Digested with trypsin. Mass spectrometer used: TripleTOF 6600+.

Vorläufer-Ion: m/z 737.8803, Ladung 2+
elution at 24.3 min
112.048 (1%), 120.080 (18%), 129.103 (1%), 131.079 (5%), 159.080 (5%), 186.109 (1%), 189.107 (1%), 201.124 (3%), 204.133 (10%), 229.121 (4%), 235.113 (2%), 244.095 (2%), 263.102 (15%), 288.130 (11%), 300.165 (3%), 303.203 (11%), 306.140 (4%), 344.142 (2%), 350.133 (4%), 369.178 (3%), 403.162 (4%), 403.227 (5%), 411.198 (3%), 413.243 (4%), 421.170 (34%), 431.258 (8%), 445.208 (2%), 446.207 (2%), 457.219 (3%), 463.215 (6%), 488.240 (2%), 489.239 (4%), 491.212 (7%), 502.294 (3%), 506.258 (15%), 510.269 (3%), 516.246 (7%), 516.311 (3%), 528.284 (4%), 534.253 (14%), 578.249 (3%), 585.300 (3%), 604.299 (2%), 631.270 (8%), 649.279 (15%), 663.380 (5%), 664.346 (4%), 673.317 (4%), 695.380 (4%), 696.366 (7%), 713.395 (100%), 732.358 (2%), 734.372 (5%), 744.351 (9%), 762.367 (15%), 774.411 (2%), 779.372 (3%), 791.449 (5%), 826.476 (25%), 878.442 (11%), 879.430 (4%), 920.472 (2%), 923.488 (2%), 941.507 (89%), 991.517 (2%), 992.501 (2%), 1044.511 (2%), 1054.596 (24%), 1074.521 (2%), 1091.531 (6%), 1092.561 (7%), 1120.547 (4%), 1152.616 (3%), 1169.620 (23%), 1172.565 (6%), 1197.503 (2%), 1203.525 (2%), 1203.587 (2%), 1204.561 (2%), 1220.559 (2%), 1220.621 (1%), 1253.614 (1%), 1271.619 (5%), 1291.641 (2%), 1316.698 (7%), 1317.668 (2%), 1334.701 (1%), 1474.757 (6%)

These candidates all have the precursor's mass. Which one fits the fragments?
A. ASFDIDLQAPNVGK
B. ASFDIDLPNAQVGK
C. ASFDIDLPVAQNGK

Candidate B: ASFDIDLPNAQVGK. The b and y ions that match come to 15 for A, 18 for B and 13 for C.

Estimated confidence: confident, 99%
Labelled peaks: imm. F (120.08) | y1-H2O (129.10) | y2 (204.13) | internal-FD (263.10) | b3-H2O (288.13) | y3 (303.20) | b3 (306.14) | internal-DID (344.14) | internal-SFD (350.13) | b4-H2O (403.16) | internal-PNAQ (411.20) | b4 (421.17) | y4 (431.26) | internal-SFDI (463.22) | internal-FDID (491.21) | y5 (502.29) | a5 (506.26) | internal-PNAQV (510.27) | b5-H2O (516.25) | b5 (534.25) | b6-H2O (631.27) | b6 (649.28) | y7-NH3 (696.37) | y7 (713.40) | a7 (734.37) | b7-H2O (744.35) | b7 (762.37) | y8 (826.48) | y9-H2O (923.49) | y9 (941.51) | b10 (1044.51) | y10 (1054.60) | y11 (1169.62) | b11 (1172.57) | b12-H2O (1253.61) | b12 (1271.62) | y12 (1316.70) | parent (1474.76)